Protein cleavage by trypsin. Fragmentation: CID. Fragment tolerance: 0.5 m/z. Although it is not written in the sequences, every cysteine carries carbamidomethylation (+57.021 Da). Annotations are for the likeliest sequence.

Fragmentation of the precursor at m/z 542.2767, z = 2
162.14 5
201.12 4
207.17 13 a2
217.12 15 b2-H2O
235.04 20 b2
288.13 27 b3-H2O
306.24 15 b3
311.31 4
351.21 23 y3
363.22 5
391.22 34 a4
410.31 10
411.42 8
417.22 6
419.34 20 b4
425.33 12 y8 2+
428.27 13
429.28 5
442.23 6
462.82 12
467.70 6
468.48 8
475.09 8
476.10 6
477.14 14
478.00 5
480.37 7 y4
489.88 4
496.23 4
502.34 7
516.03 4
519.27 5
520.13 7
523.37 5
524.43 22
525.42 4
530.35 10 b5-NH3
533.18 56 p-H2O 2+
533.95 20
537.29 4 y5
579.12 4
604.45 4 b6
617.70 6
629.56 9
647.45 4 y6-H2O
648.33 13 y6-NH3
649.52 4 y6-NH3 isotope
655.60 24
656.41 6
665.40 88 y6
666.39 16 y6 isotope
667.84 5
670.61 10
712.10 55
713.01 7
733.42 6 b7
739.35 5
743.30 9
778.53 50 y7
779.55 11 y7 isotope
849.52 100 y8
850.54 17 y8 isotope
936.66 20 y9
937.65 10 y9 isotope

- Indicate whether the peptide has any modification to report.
  Negative.

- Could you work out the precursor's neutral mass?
  The neutral mass is 1082.539 Da, from (m/z − 1.00728) × 2.

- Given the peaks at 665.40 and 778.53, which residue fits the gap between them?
  Spacing 113.13 -> leucine or isoleucine (L/I), residue mass 113.08.

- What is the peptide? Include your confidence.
  FSAIQGEGFK
Confidence in the match: 99%

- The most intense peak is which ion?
  The ion y8 gives the peak at m/z 849.52; it corresponds to the last 8 residues (AIQGEGFK), charge 1+.

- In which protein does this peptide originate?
  Cold shock protein CspB (cspB, P32081), residues 30 to 39.